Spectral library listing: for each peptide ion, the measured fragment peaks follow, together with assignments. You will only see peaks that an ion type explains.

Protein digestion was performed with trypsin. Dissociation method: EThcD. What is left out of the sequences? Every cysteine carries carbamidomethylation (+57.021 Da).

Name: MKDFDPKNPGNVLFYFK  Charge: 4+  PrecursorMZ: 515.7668
574.281/100 <c10^2>
604.312/86 <y4>
892.942/74 <z15^2>
717.396/72 <y5>
622.789/64 <b11^2>
914.488/63 <z7>
448.552/61 <b12^3>
737.880/60 <c13^2+i>
810.913/59 <c14^2>
486.246/55 <b13^3>
737.379/51 <c13^2>
588.294/44 <z4>
965.978/42 <c16^2>
539.264/38 <c4>
441.226/37 <z3>
835.428/36 <z14^2>
957.490/30 <z16^2+i>
277.169/28 <c2>
392.196/27 <c3>
475.262/22 <y12^3>
415.864/21 <b11^3+i>
631.303/20 <c11^2>
892.444/19 <c15^2>
956.988/19 <z16^2>
701.377/17 <z5>
511.759/17 <prec-NH3^4+i>
712.388/17 <y12^2>
415.529/17 <b11^3>
545.771/15 <c9^2>
816.464/14 <y6>
359.202/14 <y5^2>
637.264/13 <b5>
761.893/12 <z13^2>
440.224/11 <c7^2>
971.508/11 <z8>
1182.605/11 <z10>
511.508/10 <prec-NH3^4>
800.446/10 <z6>
535.268/9 <b14^3>
457.244/9 <y3>
638.328/8 <z16^3>
565.769/7 <b10^2>
408.736/7 <y6^2>
302.660/7 <y4^2>
1785.882/7 <z15+H>
843.438/6 <y14^2>
260.143/6 <b2>
278.162/6 <z2>
377.515/5 <b10^3>
Confidence: 90%

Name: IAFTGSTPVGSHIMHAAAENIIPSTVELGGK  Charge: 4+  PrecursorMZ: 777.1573
740.380/100 <b22^3>
887.482/72 <y9>
1110.568/37 <b22^2+i>
444.245/34 <y9^2>
1110.067/25 <b22^2>
1375.201/19 <c27^2>
1380.199/16 <z28^2+i>
1488.764/15 <c30^2>
992.843/14 <c30^3>
1310.682/13 <c26^2>
702.685/11 <b21^3>
1062.036/11 <c21^2>
1300.664/10 <z26^2>
1053.523/10 <b21^2>
948.474/10 <c19^2>
812.916/9 <c16^2>
1460.247/8 <c29^2>
507.293/8 <c5>
1210.629/7 <c24^2>
1379.698/7 <z28^2>
1212.681/7 <z12+H>
883.953/7 <c18^2>
1097.632/7 <z11>
349.223/6 <c3>
1482.789/6 <z15>
586.331/6 <z6>
Confidence: 99%

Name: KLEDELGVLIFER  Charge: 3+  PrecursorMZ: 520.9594
1403.774/100 <c12>
564.313/86 <y4>
499.281/76 <b9^2>
451.229/74 <y3>
555.823/67 <b10^2>
884.471/52 <b8>
901.497/50 <c8>
677.397/45 <y5>
388.255/43 <c3>
339.202/42 <y5^2>
442.739/40 <b8^2>
1174.620/37 <z10>
661.378/36 <z5>
1303.661/33 <z11>
1059.594/29 <z9>
503.282/28 <c4>
632.324/26 <c5>
785.403/25 <b7>
997.555/24 <b9>
930.552/20 <z8>
259.212/16 <c2>
282.660/16 <y4^2>
1274.732/14 <c11>
833.486/13 <y7>
1014.581/11 <c9>
304.161/10 <y2>
629.358/8 <b11^2>
728.381/7 <b6>
417.247/7 <y7^2>
175.118/7 <y1>
1190.639/7 <y10>
548.294/6 <z4>
393.205/6 <b7^2>
514.955/6 <prec-H2O^3>
817.468/6 <z7>
946.570/6 <y8>
388.737/5 <y6^2>
1075.613/5 <y9>
802.430/5 <c7>
1416.740/4 <z12>
693.877/4 <b12^2>
615.295/3 <b5>
1127.664/3 <c10>
Confidence: 99%

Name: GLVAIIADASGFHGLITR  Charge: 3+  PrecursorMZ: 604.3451
681.401/100 <z6+H>
679.863/96 <y13^2+i>
679.362/93 <y13^2>
771.422/83 <y15^2>
1132.626/78 <c12>
1042.550/75 <z10>
1131.622/73 <c12-H>
770.473/72 <c8>
622.819/65 <y12^2>
736.405/61 <y14^2+i>
735.904/56 <y14^2>
454.301/50 <b5>
450.755/47 <y8^2>
841.511/47 <c9>
1553.876/38 <c16+i>
587.302/38 <y11^2>
1326.710/33 <c14>
567.384/33 <b6>
971.513/33 <z9>
270.180/32 <b3>
820.958/31 <y16^2>
911.516/29 <b10>
638.421/28 <b7>
1439.792/28 <c15>
1552.875/27 <c16>
1653.922/26 <c17>
1058.567/25 <y10>
763.412/22 <z15^2>
655.448/22 <c7>
680.394/21 <z6>
598.337/21 <prec-H2O^3>
547.640/20 <y16^3>
341.217/19 <b4>
985.560/19 <c11>
1157.575/18 <z11>
928.542/18 <c10>
1270.688/17 <c13+i>
869.490/16 <z17^2>
828.467/16 <z7+H>
827.462/13 <z7>
1269.688/12 <c13>
171.112/9 <b2>
840.500/9 <c9-H>
471.327/9 <c5>
1228.614/8 <z12>
159.100/8 <z1>
927.538/8 <c10-H>
824.485/7 <b9>
276.166/7 <y2>
Confidence: 99%